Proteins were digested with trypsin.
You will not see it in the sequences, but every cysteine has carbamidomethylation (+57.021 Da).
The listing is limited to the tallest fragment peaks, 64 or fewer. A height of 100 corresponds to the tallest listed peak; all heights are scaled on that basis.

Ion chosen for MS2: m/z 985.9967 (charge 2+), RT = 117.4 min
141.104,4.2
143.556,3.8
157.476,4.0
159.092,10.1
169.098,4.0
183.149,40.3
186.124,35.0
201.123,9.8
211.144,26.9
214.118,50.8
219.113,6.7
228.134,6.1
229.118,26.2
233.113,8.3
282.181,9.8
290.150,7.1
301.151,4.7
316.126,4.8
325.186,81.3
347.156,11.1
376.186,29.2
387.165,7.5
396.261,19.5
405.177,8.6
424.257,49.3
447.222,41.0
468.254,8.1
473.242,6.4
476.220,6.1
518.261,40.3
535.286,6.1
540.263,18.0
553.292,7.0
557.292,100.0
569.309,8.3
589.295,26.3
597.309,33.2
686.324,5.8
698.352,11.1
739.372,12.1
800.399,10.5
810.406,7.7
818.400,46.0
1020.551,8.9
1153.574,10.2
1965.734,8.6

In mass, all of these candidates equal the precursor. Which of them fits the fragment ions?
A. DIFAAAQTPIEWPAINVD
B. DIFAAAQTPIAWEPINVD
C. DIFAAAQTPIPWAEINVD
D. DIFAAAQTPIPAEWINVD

B, sequence DIFAAAQTPIAWEPINVD.

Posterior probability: 99%
Interpreted peaks: y(2) = 233.113, y(3) = 347.156, y(5) = 557.292, y(6) = 686.324, y(10) = 1153.574, b(2) = 229.118, b(3) = 376.186, b(4) = 447.222, b(5) = 518.261, b(6) = 589.295, b(8) = 818.400, y(5)-NH3 = 540.263, b(8)-H2O = 800.399, a(2) = 201.123, int(PI-CO) = 183.149, int(NV-CO) = 186.124, int(PI) = 211.144, int(NV) = 214.118, int(FA) = 219.113, int(IN) = 228.134, int(PIA) = 282.181, int(FAA) = 290.150, int(AQT) = 301.151, int(WE) = 316.126, int(PIN) = 325.186, int(AWE) = 387.165, int(PINV) = 424.257, immonium W = 159.092